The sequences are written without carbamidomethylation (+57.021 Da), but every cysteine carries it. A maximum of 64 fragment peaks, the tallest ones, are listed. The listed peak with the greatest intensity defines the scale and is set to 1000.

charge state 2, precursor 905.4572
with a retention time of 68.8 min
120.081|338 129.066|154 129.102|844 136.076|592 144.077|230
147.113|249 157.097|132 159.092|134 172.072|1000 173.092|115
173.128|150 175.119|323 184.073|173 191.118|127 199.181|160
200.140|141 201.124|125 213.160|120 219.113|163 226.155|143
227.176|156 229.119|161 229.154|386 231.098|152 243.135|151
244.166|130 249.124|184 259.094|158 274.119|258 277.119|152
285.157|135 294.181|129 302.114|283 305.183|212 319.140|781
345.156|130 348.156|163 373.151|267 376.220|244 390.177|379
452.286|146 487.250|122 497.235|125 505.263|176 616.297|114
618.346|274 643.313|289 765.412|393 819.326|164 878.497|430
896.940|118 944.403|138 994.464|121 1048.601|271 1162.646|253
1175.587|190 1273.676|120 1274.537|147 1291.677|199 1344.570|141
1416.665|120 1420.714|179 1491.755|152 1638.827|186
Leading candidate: [Carbamyl]-QFAEENGLLFLEASAK
Conf.: 0.99
Formula: C81H124N20O27 | Monoisotopic mass: 1808.8945 Da | Error: +3.0 ppm | Intensity explained: 65% | Protein match: Ras-related protein Rab-14 (RAB14, P61106) | Neutral mass: 1808.900 Da | Order not shown by the fragments: S14-A15
Peak annotations: 172.072 is b1, 129.102 is y1-H2O, 319.140 is b2, 878.497 is y8, 765.412 is y7, 390.177 is b3, 120.081 is imm. F, 302.114 is b2-NH3, 618.346 is y6, 1048.601 is y10, 373.151 is b3-NH3, 1162.646 is y11, 147.113 is y1, 376.220 is y4, 144.077 is a1, 305.183 is y3, 1291.677 is y12, 1638.827 is y15, 505.263 is y5, 819.326 is b7, 348.156 is FAE internal, 219.113 is FA internal, 199.181 is LL-CO internal, 259.094 is EE internal, 227.176 is LL internal, 1491.755 is y14, 231.098 is EE-CO internal, 243.135 is LE internal, 200.140 is y2-H2O, 285.157 is NGL internal, 191.118 is FA-CO internal, 201.124 is y2-NH3, 487.250 is y5-H2O, 1416.665 is b12-H2O, 1273.676 is y12-H2O, 896.940 is p-NH3 2+

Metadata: Sample origin: Homo sapiens. Sample details: clinical group: histologically normal; time: fetal; material: testis; extract: basic reversed-phase peptide fractionation; method: basic reversed-phase fractionation, LTQ Orbitrap Elite; fraction: 06. The protease used was trypsin. These are HCD spectra.